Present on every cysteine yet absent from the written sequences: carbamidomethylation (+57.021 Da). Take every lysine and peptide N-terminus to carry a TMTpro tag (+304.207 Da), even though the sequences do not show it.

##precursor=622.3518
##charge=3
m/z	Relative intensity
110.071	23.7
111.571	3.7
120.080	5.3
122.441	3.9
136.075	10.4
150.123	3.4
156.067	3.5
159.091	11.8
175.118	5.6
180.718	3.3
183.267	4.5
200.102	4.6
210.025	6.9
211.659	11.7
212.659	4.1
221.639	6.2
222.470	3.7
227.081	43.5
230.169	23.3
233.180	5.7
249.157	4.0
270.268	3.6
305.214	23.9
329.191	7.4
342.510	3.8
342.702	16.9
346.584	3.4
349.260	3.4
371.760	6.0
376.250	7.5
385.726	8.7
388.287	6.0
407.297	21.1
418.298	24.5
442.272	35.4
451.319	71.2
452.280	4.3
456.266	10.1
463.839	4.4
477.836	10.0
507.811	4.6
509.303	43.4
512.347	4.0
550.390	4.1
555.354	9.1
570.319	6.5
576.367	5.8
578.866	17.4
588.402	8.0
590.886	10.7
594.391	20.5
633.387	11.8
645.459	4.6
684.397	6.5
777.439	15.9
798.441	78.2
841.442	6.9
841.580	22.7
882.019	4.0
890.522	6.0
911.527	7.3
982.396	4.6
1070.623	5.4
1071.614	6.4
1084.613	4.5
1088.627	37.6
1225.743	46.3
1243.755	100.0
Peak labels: {"y1 +K": 451.319, "y4 +DM(ox)Q": 841.442, "b1 +H": 442.272, "b1^2": 221.639, "b2 +I": 555.354, "b3 +E": 684.397, "b3^2": 342.702, "b4 +N": 798.441, "b5 +L": 911.527, "b5^2": 456.266, "b7^2 +LD": 570.319, "y4-CH4SO": 777.439, "y5-CH4SO": 890.522, "imm. H": 110.071, "intact tag": 305.214}
Candidate: HIENLLDM(ox)QK (prob. 99%)
Modifications: oxidation on M8 | Chemical formula: C69[13C]14H139N17[15N]4O24S | Monoisotopic mass: 1864.0374 Da | Share of listed intensity explained: 33% | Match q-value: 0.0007 | Observed mass: 1864.034 Da | Residues the ladder does not order: M8-Q9

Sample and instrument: Proteolytic enzyme: trypsin. Instrument of acquisition: Orbitrap Exploris 480. The software merged each recognised isotope cluster into one peak at charge 1.